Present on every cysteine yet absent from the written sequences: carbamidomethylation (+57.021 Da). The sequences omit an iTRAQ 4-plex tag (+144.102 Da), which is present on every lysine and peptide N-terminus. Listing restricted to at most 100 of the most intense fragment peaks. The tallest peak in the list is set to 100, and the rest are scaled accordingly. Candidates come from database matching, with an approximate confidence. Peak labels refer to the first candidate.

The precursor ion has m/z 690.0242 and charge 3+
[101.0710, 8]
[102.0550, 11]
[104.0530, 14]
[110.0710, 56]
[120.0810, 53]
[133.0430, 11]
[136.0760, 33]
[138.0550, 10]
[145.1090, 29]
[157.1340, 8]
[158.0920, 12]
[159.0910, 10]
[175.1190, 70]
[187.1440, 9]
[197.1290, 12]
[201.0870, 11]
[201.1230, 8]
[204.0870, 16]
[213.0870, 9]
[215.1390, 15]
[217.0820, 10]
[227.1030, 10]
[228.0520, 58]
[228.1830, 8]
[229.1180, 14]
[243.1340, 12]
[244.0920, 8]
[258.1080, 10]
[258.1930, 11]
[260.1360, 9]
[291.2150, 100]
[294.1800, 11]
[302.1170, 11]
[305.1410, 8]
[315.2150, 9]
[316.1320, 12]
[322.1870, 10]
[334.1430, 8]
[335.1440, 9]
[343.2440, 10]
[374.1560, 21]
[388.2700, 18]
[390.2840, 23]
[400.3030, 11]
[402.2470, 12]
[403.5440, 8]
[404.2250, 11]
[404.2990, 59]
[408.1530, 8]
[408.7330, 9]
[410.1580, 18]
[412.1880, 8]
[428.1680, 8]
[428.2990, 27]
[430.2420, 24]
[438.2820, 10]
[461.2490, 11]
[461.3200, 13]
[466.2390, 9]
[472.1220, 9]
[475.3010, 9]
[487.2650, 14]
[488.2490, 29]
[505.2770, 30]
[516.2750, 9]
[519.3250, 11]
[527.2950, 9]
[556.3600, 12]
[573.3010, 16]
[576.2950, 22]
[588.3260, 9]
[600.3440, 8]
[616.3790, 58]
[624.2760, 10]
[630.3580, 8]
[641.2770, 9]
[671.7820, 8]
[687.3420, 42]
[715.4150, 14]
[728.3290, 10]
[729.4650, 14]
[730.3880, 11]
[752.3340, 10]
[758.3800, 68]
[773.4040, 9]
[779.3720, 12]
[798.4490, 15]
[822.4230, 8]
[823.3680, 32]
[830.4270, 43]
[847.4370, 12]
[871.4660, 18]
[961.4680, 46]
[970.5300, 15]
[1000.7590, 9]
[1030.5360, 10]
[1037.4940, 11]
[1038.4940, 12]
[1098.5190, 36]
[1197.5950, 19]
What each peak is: immonium Q (101.0710), immonium E (102.0550), immonium M (104.0530), immonium H (110.0710), whole tag (145.1090), y1-NH3+ (158.0920), immonium W (159.0910), y1+ (175.1190), b1+ (258.1930), y4+ (402.2470), b4+ (573.3010), y5+ (588.3260), b5+ (687.3420), a6+ (730.3880), b6+ (758.3800), y7+ (773.4040), y8+ (830.4270), b7+ (871.4660), y9+ (961.4680), b8+ (970.5300), y10+ (1098.5190), y11+ (1197.5950)
Call: LDAENAIVHMGGQWLGGR
Match confidence: confident
Elemental formula: C87[13C]3H142N27[15N]O26S
Neutral mass: 2067.051 Da

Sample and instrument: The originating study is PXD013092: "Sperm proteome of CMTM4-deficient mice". Species: Mus musculus. Conditions of this sample: material: sperm; itraq mix: Cmtm4 knockout and wild type. Digestion: trypsin. Spectra were acquired on Q Exactive.